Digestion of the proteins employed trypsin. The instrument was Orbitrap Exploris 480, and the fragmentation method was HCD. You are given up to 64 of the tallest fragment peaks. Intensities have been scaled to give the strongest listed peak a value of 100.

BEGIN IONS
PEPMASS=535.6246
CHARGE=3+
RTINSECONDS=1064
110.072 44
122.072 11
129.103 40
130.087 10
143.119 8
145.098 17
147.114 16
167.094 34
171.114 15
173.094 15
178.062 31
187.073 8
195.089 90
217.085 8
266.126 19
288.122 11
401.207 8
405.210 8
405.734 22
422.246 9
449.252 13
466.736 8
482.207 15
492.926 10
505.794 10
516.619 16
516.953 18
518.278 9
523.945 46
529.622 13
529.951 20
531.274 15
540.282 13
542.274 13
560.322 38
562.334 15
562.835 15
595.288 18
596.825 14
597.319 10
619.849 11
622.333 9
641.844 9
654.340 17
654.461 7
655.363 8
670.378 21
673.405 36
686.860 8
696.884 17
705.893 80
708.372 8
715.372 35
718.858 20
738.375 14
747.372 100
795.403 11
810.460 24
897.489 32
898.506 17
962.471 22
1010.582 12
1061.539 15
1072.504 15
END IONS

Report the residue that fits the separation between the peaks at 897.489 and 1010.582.
The residue mass of leucine or isoleucine (L/I) is 113.084, which matches the gap of 113.093.

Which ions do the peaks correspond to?
mz,ion
110.072,imm. H
129.103,y(1)-H2O
130.087,y(1)-NH3
143.119,int LG-CO
145.098,int AT-CO
147.114,y(1)
167.094,a(2)
171.114,int LG
173.094,int AT
195.089,b(2)
217.085,int TD
266.126,b(3)
288.122,int ATD
401.207,int ATDI
405.734,y(7)^2+
449.252,y(8)^2+
466.736,b(9)^2+
482.207,b(5)
505.794,y(9)^2+
516.619,y(14)^3+
516.953,y(14)^3+ M+1
529.622,prec-H2O^3+
529.951,prec-NH3^3+
560.322,y(5)
562.334,y(10)^2+
562.835,y(10)^2+ M+1
595.288,b(6)
619.849,y(11)^2+
670.378,y(12)^2+
673.405,y(6)
696.884,y(13)-H2O^2+
705.893,y(13)^2+
708.372,b(7)
795.403,b(8)
810.460,y(7)
897.489,y(8)
1010.582,y(9)

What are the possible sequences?
1. GHATDILSHLGRAEK (prob. 99%)